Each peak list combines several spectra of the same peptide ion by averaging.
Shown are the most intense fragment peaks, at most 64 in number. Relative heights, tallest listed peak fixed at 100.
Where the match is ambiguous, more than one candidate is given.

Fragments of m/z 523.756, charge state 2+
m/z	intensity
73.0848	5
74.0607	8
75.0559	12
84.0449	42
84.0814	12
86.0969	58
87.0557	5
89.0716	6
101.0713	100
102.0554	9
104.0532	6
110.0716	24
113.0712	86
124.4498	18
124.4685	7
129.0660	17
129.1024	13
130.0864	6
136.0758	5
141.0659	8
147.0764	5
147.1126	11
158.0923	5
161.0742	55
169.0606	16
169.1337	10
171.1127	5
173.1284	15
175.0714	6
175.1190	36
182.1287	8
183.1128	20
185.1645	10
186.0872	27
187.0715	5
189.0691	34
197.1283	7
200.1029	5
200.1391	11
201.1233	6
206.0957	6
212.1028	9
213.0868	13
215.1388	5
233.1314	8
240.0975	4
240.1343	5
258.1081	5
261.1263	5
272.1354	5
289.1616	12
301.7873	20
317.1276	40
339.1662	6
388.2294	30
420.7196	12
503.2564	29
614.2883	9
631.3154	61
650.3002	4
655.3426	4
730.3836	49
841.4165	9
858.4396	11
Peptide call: GMQVQDVNR
Assignment confidence: 99%
Mods: none
Calculated mass: 1045.4975 Da
Protein: Signal recognition particle protein (ffh, P0AGD7)
Protein positions: 407-415
Residues the ladder does not order: G1-M2
Peak identities:
175.1190: y1
289.1616: y2
388.2294: y3
503.2564: y4
631.3154: y5
730.3836: y6
858.4396: y7
189.0691: b2
317.1276: b3
158.0923: y1-NH3
272.1354: y2-NH3
614.2883: y5-NH3
841.4165: y7-NH3
420.7196: y7-H2O²⁺
161.0742: a2
84.0449: imm(Q-NH3)
87.0557: imm(N)
101.0713: imm(Q)
104.0532: imm(M)

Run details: Sample from Escherichia coli. Tandem mass spectra were obtained by HCD.